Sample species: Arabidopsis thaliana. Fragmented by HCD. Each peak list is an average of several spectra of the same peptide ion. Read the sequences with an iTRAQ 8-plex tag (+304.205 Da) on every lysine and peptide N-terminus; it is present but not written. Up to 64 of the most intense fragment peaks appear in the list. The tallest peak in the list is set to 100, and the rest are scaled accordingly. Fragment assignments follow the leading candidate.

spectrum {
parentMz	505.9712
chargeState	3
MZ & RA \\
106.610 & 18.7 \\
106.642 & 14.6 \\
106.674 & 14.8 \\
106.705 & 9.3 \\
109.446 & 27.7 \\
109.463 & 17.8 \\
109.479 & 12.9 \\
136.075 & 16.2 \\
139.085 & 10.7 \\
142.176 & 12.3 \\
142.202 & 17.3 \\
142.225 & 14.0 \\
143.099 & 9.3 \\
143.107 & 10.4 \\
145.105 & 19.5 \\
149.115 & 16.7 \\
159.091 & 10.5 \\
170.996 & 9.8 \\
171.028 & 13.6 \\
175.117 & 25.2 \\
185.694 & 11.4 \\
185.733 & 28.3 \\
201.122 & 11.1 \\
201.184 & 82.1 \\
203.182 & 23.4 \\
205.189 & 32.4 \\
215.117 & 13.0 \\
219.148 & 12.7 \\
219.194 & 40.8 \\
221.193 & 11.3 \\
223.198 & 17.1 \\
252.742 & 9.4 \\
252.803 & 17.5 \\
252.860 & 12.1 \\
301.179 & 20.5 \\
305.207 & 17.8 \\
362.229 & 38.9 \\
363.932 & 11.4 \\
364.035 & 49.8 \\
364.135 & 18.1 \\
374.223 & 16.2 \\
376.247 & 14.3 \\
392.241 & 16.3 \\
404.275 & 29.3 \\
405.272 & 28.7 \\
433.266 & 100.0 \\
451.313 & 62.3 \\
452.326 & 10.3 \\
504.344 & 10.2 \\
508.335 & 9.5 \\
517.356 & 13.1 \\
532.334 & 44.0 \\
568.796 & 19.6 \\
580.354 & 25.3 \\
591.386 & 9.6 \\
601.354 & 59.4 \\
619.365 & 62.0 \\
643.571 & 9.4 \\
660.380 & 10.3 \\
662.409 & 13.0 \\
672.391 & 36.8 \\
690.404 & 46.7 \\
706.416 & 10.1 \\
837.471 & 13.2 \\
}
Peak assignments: 451.313: y1 +K, 580.354: y2 +E, 362.229: b1 +G, 433.266: b2 +A, 532.334: b3 +V, 619.365: b4 +S, 690.404: b5 +A, 837.471: b6 +F, 601.354: b4-H2O, 672.391: b5-H2O, 405.272: a2, 504.344: a3, 662.409: a5, 305.207: tag ion
Top hit: GAVSAFVEK [0.99]
Mods: only the fixed ones; Elemental formula: C55[13C]14H114N16[15N]2O19; Taxon: Arabidopsis thaliana; Residues whose order the peaks leave open: none